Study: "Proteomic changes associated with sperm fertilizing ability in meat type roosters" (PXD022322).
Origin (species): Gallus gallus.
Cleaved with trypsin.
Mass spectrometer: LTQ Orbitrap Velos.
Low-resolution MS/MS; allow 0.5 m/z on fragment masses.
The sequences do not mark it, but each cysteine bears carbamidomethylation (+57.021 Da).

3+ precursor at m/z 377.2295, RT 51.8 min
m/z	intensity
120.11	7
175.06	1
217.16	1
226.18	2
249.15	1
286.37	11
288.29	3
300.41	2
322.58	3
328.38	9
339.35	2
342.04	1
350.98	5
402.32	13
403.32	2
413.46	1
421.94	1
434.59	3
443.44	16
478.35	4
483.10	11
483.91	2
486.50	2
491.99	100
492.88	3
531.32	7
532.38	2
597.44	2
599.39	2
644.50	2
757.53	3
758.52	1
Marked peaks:
288.29,y2 +LR
402.32,y3 +N
531.32,y4 +E
644.50,y5 +L
757.53,y6 +I
443.44,y7 2+ +K
491.99,y8 2+ +P
328.38,y8 3+
478.35,b8 2+
483.10,y8-H2O 2+
403.32,y3 13C
532.38,y4 13C
758.52,y6 13C
Top hit: FPKILENLR (prob. 99%)
Modifications: none
Elemental formula: C53H88N14O13
Share of listed intensity explained: 76%
Bond coverage: 8 of 8
Precursor neutral mass: 1128.667 Da